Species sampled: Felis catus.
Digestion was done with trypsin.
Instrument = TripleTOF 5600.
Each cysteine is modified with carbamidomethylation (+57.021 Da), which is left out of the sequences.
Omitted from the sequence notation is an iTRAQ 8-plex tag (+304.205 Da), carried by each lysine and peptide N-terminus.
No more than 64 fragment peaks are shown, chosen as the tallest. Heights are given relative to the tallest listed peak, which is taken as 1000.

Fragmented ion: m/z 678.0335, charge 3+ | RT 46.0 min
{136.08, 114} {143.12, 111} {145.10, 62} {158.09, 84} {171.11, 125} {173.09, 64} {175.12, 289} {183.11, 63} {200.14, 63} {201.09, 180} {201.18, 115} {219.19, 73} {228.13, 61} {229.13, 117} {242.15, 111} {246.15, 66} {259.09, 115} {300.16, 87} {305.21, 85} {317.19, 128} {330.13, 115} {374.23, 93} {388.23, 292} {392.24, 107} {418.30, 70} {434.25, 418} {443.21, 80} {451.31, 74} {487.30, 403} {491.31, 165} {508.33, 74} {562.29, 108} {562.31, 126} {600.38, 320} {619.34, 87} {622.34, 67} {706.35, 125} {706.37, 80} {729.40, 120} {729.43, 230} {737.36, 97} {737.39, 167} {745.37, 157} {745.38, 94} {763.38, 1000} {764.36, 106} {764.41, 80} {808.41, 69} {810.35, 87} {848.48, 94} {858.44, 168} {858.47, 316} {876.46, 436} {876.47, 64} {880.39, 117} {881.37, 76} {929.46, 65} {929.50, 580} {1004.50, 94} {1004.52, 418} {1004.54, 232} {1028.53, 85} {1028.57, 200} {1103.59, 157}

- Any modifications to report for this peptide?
  None to report.

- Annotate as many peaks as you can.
  y_1 +R 175.12, y_2 +A 246.15, y_3 +A 317.19, y_4 +A 388.23, y_5 +V 487.30, y_6 +L 600.38, y_7 +E 729.43, y_8 +E 858.47, y_9 +A 929.50, y_10 +V 1028.57, b_1 +E 434.25, b_2 +Q 562.31, b_3 +G 619.34, b_4 +S 706.37, b_5 +G 763.38, b_6 +L 876.47, b_7 +Q 1004.54, b_8 +V 1103.59, y_1-NH3 158.09, y_2-NH3 229.13, b_5-H2O 745.38, a_6 848.48, internal-GL-CO 143.12, internal-GL 171.11, internal-AE-CO 173.09, internal-QV-CO 200.14, internal-AE 201.09, internal-QV 228.13, internal-LQ 242.15, internal-EE 259.09, internal-AEE 330.13, internal-AEEL 443.21

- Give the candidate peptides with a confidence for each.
  EQGSGLQVAEELVAAAR - confident

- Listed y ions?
  y1, y2, y3, y4, y5, y6, y7, y8, y9 and y10.

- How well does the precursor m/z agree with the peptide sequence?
  Calculation gives m/z 678.0374, hence an error of -5.7 ppm.

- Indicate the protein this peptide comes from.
  PPM-type phosphatase domain-containing protein (PPM1F, A0ABI8A8B7), residues 382 to 398.